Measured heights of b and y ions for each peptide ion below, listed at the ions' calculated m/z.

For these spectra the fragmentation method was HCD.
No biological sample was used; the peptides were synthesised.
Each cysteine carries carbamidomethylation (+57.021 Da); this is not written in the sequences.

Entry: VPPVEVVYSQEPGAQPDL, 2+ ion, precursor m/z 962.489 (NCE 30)
197.128 7 b2
247.129 11 y2
294.181 5 b3
344.182 100 y3
472.240 6 y4
522.292 22 b5
621.361 33 b6
697.352 35 y7
720.429 21 b7
826.394 2 y8
883.492 17 b8
970.524 3 b9
1098.583 8 b10
1227.626 31 b11
1381.700 1 b13
1452.737 5 b14
1580.796 10 b15

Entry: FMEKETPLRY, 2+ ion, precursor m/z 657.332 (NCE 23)
182.081 5 y1
279.116 38 b2
338.182 8 y2
408.159 35 b3
453.756 28 y7^2+
518.277 74 y8^2+
536.254 13 b4
548.319 49 y4
566.795 46 b9^2+
583.797 47 y9^2+
649.367 73 y5
665.296 31 b5
766.344 24 b6
778.409 100 y6
906.504 50 y7
976.481 4 b8
1035.547 57 y8
1166.587 3 y9

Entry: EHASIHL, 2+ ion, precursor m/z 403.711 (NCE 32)
132.102 29 y1
267.109 62 b2
269.161 100 y2
338.146 15 b3
339.190 43 y6^2+
382.245 5 y3
425.178 21 b4
469.277 13 y4
538.262 8 b5
540.314 46 y5

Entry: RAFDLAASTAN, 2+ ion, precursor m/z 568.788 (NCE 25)
133.061 29 y1
204.098 24 y2
305.146 12 y3
337.685 22 b6^2+
373.203 90 b7^2+
375.214 2 b3
392.178 12 y4
416.719 18 b8^2+
463.215 6 y5
467.243 6 b9^2+
490.241 10 b4
502.762 4 b10^2+
534.252 2 y6
603.325 24 b5
674.362 75 b6
745.399 100 b7
832.431 45 b8
933.479 29 b9
1004.516 22 b10

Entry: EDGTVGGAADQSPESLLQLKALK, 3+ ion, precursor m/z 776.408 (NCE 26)
147.113 3 y1
245.077 2 b2
260.197 1 y2
302.098 2 b3
331.234 3 y3
403.146 7 b4
459.329 2 y4
502.214 4 b5
572.413 2 y5
620.387 5 y11^2+
663.903 1 y12^2+
700.472 2 y6
727.932 5 y13^2+
758.332 3 b9
785.446 8 y14^2+
813.556 2 y7
820.965 15 y15^2+
856.483 5 y16^2+
884.994 18 y17^2+
913.505 100 y18^2+
963.039 25 y19^2+
1013.563 2 y20^2+
1042.073 4 y21^2+
1239.767 9 y11
1326.799 4 y12
1454.858 1 y13

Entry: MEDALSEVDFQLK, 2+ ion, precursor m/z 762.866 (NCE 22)
147.113 6 y1
260.197 6 y2
261.090 22 b2
376.117 19 b3
388.255 5 y3
447.154 27 b4
535.324 7 y4
560.238 29 b5
632.825 2 y11^2+
647.271 8 b6
650.351 18 y5
697.346 3 y12^2+
749.419 21 y6
776.313 5 b7
875.382 6 b8
878.462 23 y7
965.494 100 y8
990.408 3 b9
1078.578 29 y9
1137.477 2 b10
1149.615 8 y10
1264.642 29 y11
1378.620 3 b12
1393.685 3 y12

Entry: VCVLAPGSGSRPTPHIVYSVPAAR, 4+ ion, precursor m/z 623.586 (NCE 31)
175.119 6 y1
207.627 1 y4^2+
257.161 1 y5^2+
260.106 86 b2
359.175 23 b3
414.246 23 y4
472.259 3 b4
513.314 6 y5
543.296 1 b5
543.956 2 b16^3+
600.346 26 y6
641.832 1 b13^2+
650.350 100 y19^3+
660.344 1 b19^3+
674.029 34 y20^3+
704.391 1 y13^2+
711.724 7 y21^3+
744.746 5 y22^3+
758.888 2 b15^2+
763.410 55 y7
825.957 1 y15^2+
854.468 6 y16^2+
862.478 54 y8
897.984 5 y17^2+
926.495 15 y18^2+
975.021 77 y19^2+
1010.540 20 y20^2+
1067.082 6 y21^2+

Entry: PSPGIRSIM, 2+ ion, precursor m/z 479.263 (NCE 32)
150.058 10 y1
185.092 26 b2
387.221 60 y7^2+
430.737 3 y8^2+
506.276 3 y4
619.360 5 y5
676.381 30 y6
773.434 100 y7
860.466 32 y8

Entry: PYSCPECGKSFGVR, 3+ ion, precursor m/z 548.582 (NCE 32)
175.119 10 y1
261.123 18 b2
331.209 7 y3
348.155 8 b3
455.732 15 y8^2+
478.277 8 y4
508.186 8 b4
520.253 3 y9^2+
565.309 34 y5
568.779 100 y10^2+
648.795 39 y11^2+
692.311 56 y12^2+
734.281 5 b6
750.426 21 y7
773.842 44 y13^2+
910.456 23 y8
1039.499 8 y9
1136.552 54 y10

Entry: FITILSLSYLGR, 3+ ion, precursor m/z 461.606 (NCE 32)
175.119 38 y1
232.140 17 y2
261.160 45 b2
345.224 38 y3
362.207 12 b3
508.288 22 y4
595.320 49 y5
708.404 36 y6
795.436 100 y7
908.520 99 y8